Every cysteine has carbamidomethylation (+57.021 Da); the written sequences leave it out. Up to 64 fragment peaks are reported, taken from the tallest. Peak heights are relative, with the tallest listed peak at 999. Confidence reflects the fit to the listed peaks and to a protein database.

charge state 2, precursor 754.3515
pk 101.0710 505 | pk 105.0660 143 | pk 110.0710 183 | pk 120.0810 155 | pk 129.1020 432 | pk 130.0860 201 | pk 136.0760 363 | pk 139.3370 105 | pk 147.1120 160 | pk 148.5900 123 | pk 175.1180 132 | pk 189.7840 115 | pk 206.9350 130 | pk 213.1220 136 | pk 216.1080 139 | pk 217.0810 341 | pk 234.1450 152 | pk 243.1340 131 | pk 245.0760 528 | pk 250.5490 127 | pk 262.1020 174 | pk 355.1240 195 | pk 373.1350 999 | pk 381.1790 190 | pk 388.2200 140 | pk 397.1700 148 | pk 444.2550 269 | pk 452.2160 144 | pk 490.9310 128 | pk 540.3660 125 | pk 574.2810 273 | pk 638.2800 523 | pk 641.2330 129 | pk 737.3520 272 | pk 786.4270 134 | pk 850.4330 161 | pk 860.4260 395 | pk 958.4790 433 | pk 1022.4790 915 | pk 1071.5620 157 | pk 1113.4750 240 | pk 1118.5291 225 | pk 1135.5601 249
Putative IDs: {"DEQIGDLVGEAM[Oxidation]SK": 0.99}
Modifications: oxidation on M12; Formula: C61H102N16O26S; Theoretical neutral mass: 1506.6872 Da; Matched intensity: 67%; Bond coverage: 10 of 13; Protein's organism: Mycobacterium tuberculosis; Measured neutral mass: 1506.688 Da; Stretches of unproven order: D1-E2, G5-D6, G9-E10
Assignments: b3 (373.1350); y10 (1022.4790); b2 (245.0760); y6 (638.2800); Q immonium (101.0710); y10-64 (958.4790); y1-18 (129.1020); a2 (217.0810); y6-64 (574.2810); y7 (737.3520); y11 (1135.5601); y11-17 (1118.5291); y1-17 (130.0860); b3-18 (355.1240); y3 (381.1790); y8 (850.4330); y1 (147.1120); y11-64 (1071.5620); y2 (234.1450); y4 (452.2160); y4-64 (388.2200); b6-17 (641.2330)

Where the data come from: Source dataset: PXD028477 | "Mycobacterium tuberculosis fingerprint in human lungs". The study covers Homo sapiens and Mycobacterium tuberculosis H37Rv. Sample details: material: exhaled breath condensate; extract: total protein, trypsin digest. Proteins were subjected to digestion with trypsin. Acquisition was done on Q Exactive HF-X.